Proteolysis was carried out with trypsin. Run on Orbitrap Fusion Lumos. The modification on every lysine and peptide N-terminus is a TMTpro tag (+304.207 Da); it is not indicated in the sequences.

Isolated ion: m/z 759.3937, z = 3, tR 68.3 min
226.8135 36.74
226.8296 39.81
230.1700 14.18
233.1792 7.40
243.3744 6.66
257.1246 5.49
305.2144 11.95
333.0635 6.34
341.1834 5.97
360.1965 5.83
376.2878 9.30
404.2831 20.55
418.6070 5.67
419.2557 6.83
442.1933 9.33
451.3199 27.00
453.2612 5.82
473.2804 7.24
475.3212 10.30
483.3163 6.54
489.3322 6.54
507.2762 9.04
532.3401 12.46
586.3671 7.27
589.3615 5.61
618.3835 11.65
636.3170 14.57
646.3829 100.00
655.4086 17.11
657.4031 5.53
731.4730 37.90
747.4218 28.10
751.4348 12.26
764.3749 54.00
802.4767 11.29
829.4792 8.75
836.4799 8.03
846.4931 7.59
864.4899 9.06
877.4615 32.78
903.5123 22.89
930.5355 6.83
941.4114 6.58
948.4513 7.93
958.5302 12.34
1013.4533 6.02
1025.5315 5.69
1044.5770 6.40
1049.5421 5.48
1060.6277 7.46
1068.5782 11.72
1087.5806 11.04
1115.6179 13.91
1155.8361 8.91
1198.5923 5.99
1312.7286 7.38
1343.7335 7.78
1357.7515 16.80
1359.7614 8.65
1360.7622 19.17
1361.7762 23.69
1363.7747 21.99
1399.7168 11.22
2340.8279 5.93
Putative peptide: SDEQLPSQEEATAILNAR
Est. probability: 99%
Molecular formula: C89[13C]7H159N25[15N]2O36; Calculated mass: 2275.1617 Da; Precursor error: -1.0 ppm; Intensity explained: 23%; Cleavages seen: 11 of 17; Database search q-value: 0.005
Fragment ions:
mz,ion
764.3749,b4
877.4615,b5
636.3170,b3
958.5302,y9
305.2144,whole tag
1399.7168,y13
1087.5806,y10
442.1933,int. PSQE
507.2762,b2
829.4792,y8
586.3671,y5
473.2804,y4
1198.5923,y11-NH3
360.1965,y3
657.4031,y6